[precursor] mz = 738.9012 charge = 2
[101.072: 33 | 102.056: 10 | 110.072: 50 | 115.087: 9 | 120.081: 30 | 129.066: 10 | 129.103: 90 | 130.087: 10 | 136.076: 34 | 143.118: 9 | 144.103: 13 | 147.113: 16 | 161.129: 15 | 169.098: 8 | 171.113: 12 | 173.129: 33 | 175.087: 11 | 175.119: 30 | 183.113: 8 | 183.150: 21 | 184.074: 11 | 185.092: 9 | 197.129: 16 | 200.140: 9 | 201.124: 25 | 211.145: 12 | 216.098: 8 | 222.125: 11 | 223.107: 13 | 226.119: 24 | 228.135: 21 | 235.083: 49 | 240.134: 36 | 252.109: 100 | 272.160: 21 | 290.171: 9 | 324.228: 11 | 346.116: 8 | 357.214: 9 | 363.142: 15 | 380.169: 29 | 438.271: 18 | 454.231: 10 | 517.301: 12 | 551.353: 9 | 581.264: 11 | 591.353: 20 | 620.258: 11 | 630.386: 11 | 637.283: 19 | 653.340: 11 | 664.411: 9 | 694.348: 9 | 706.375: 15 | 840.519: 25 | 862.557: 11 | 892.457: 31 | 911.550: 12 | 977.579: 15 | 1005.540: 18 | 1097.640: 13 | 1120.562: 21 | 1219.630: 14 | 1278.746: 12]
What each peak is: [(147.113, "y1"), (290.171, "y2"), (517.301, "y4"), (630.386, "y5"), (840.519, "y7"), (911.550, "y8"), (1097.640, "y9"), (252.109, "b2"), (380.169, "b3"), (637.283, "b5"), (129.103, "y1-H2O"), (130.087, "y1-NH3"), (272.160, "y2-H2O"), (235.083, "b2-NH3"), (363.142, "b3-NH3"), (620.258, "b5-NH3"), (324.228, "internal-PIL"), (438.271, "internal-PILN"), (551.353, "internal-PILNI"), (101.072, "immonium Q"), (110.072, "immonium H")]
Matches: {"NHQWAPILNIE[Methyl]K": "90%"}
Modified residues: methylation on E11
Theoretical neutral mass: 1475.7885 Da
Cleavages seen: 8 of 11
Protein: Large ribosomal subunit protein uL15 (rpl-28, P08978)
Species: Neurospora crassa
Precursor neutral mass: 1475.788 Da
Order taken from the database: N1-H2, P6-I7, N9-I10

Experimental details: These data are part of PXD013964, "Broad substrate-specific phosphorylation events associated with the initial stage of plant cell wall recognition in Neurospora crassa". The material is from Neurospora crassa. The sample: strain: FGSC 2489; genotype: wild type; medium: Vogel's salts, pre-grown on 2% sucrose; treatment: D-galacturonic acid + L-rhamnose; dose: 1 mM each; time: 2 minute. Proteins were proteolysed with trypsin. The instrument in this experiment was Q Exactive.